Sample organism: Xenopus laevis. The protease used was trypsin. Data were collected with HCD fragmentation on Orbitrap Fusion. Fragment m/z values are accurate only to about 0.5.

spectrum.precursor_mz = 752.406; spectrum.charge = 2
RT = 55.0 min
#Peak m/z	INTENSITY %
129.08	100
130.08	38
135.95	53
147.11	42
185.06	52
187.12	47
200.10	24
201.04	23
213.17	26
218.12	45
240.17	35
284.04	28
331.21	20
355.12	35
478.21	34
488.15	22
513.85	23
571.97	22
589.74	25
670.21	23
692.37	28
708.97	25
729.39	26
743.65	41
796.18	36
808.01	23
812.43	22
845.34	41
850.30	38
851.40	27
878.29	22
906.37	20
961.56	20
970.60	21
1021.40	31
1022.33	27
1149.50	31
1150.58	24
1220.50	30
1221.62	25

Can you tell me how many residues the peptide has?
The peptide is 14 residues long.

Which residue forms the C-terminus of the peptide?
Lysine [K].

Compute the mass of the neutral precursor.
It comes to 1502.797 Da, via (m/z − 1.00728) × 2.

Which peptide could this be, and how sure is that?
SPVAKDVDVDFLAK
Est. probability: 99%

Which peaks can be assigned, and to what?
ion	m/z
y1-H2O	129.08
y1	147.11
b2	185.06
y2-H2O	200.10
y2	218.12
b3	284.04
y3	331.21
b4	355.12
y4	478.21
b10^2	513.85
y6	692.37
y13^2	708.97
precursor-H2O^2	743.65
b8	812.43
y8	906.37
y9	1021.40
y10	1149.50
y10 isotope	1150.58
y11	1220.50
y11 isotope	1221.62